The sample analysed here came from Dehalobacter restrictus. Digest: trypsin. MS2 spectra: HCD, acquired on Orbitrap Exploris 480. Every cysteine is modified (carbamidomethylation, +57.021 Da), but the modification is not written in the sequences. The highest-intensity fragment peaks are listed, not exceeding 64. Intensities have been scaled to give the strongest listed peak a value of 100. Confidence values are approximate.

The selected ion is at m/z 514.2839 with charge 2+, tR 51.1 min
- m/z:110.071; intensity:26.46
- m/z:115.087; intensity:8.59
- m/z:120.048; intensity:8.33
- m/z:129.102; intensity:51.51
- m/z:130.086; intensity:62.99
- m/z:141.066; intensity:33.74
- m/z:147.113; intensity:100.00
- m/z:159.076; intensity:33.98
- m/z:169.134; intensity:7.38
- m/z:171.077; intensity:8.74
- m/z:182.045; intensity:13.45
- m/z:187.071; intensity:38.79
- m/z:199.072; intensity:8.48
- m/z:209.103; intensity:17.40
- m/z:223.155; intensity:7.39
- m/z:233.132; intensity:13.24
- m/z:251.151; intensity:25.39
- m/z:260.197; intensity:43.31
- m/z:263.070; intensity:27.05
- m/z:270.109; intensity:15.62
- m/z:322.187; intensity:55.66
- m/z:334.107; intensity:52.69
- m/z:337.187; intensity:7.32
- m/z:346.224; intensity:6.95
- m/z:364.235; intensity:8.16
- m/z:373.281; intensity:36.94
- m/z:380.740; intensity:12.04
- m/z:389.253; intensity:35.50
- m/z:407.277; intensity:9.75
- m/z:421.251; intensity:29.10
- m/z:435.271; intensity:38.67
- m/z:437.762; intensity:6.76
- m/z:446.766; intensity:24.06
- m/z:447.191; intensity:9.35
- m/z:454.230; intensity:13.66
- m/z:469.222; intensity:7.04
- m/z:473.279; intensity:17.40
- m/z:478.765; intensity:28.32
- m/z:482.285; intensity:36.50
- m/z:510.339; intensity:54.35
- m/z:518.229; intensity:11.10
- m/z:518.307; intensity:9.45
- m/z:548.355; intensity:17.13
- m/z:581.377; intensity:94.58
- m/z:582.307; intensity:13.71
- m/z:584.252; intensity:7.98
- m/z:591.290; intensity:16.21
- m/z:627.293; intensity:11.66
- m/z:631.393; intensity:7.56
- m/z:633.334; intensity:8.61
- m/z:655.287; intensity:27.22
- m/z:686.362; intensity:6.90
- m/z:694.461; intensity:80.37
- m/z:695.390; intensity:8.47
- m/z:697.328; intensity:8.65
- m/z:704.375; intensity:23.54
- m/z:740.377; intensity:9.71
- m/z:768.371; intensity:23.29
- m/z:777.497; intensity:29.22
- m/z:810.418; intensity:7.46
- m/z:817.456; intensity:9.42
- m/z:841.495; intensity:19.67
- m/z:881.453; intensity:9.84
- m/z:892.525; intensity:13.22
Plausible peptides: {"ADM(+15.99)LAHLLK": "confident, 99%"}
Chemical formula: C45H78N12O13S
Calculated monoisotopic mass: 1026.5532 Da
Explained intensity: 83%
Source protein: Glyceraldehyde-3-phosphate dehydrogenase (gap, A0A857DIQ6)
Protein positions: 39-47
Organism: Dehalobacter restrictus
Residues the ladder does not order: none
Fragment annotation:
y1 147.113
y2 260.197
y3 373.281
y4 510.339
y5 581.377
y6 694.461
y7 841.495
y7²⁺ 421.251
y8²⁺ 478.765
b2 187.071
b3 334.107
b4 447.191
b5 518.229
b6 655.287
b7 768.371
b8 881.453
y1-H2O 129.102
y1-NH3 130.086
y7-CH4SO 777.497
y7-CH4SO²⁺ 389.253
y8-CH4SO 892.525
y8-CH4SO²⁺ 446.766
b3-CH4SO 270.109
b5-CH4SO 454.230
b6-CH4SO 591.290
b7-CH4SO 704.375
b8-CH4SO 817.456
a2 159.076
a6 627.293
a7 740.377
prec-CH4SO²⁺ 482.285
int AH 209.103
int HL-CO 223.155
int HL 251.151
int DM(+15.99) 263.070
int LAH 322.187
int HLL 364.235
int LAHL 435.271
int M(+15.99)LAH 469.222
immonium H 110.071